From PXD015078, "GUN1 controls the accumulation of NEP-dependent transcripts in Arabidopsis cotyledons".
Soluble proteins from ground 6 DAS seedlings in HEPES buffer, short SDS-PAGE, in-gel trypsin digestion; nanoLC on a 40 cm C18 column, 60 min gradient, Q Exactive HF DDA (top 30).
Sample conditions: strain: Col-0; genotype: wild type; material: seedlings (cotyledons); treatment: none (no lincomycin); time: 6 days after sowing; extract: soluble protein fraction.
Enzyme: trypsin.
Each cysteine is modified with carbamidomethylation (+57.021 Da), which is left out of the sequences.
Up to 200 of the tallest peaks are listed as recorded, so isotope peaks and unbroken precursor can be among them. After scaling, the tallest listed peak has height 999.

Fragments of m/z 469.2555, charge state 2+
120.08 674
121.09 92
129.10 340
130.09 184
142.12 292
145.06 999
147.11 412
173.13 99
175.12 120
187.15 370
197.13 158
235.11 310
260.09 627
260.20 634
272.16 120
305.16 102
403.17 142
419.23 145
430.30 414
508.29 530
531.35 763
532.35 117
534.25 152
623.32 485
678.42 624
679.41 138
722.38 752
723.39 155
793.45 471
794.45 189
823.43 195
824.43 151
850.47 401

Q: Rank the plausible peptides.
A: SGDFTGLLK
Chance of being right: 99%
Other contenders: none in contention

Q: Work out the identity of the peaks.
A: imm. F 120.08, imm. F 13C 121.09, y1-H2O 129.10, y1-NH3 130.09, b2 145.06, y1 147.11, b3 260.09, y2 260.20, int TGL 272.16, int FTGL 419.23, y4 430.30, y5 531.35, y5 13C 532.35, y6 678.42, y7 793.45, y7 13C 794.45, y8 850.47